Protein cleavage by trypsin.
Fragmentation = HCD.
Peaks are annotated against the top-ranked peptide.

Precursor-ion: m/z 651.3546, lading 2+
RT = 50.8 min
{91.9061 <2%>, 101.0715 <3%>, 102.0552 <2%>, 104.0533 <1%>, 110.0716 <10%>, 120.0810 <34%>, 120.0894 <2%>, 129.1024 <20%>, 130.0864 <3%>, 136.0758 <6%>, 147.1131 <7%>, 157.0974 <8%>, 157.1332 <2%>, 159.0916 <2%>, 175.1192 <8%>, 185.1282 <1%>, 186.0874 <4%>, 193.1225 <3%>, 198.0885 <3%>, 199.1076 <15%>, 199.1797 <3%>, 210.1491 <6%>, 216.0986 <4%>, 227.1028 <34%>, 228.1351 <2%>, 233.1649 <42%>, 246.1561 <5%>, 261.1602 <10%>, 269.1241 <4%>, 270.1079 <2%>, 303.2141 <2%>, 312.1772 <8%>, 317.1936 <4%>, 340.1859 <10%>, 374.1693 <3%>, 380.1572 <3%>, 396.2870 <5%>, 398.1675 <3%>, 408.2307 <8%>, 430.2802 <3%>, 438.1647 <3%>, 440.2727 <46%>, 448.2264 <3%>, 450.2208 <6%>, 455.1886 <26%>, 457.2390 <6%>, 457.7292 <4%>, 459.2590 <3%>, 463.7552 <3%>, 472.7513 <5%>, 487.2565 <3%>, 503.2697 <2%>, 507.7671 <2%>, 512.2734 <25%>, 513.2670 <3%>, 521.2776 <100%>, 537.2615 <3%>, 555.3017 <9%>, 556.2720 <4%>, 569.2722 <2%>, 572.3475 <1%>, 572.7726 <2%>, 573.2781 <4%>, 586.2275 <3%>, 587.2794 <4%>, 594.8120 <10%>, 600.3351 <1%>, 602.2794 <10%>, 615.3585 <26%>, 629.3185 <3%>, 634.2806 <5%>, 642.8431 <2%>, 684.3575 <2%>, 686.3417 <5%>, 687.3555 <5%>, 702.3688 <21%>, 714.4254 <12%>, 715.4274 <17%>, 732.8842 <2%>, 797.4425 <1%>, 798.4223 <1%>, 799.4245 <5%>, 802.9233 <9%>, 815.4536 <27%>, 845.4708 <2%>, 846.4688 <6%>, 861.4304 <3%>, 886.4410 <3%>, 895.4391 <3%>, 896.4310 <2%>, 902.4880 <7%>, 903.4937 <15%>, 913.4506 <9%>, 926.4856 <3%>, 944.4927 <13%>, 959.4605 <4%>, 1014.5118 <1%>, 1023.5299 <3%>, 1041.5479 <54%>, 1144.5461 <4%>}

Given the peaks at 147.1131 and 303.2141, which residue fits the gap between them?
Gap: 156.1010 | Match: arginine (R) | Residue mass: 156.1011

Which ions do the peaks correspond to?
y1 +K (147.1131), y2 +R (303.2141), y3 +H (440.2727), y4 +D (555.3017), y5 +F (702.3688), y6 +L (815.4536), y6++ (408.2307), y7 +E (944.4927), y7++ (472.7513), y8 +P (1041.5479), y8++ (521.2776), y9++ +F (594.8120), b2 +LF (261.1602), b4 +PE (487.2565), b5 +L (600.3351), y1-H2O (129.1024), y1-NH3 (130.0864), y5-H2O (684.3575), y6-H2O (797.4425), y6-NH3 (798.4223), y7-H2O (926.4856), y8-H2O (1023.5299), y8-H2O++ (512.2734), a2 (233.1649), a4 (459.2590), a5 (572.3475), precursor-NH3++ (642.8431), internal-PE-CO (199.1076), internal-PE (227.1028), internal-PEL (340.1859), internal-FPE (374.1693), internal-PELFD (602.2794), imm. E (102.0552), imm. H (110.0716), imm. F (120.0810)

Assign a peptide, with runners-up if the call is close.
LFPELFDHRK (0.99)

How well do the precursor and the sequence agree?
Theory gives m/z 651.3537; the error is then +1.4 ppm.

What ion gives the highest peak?
The ion observed at m/z 521.2776 is y8++. It represents the last 8 residues (PELFDHRK), charge 2+.

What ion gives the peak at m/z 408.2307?
The peak at m/z 408.2307 is assigned to y6++, which represents the last 6 residues (LFDHRK), charge 2+.

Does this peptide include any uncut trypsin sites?
Cleavage was missed after R9, for a total of 1.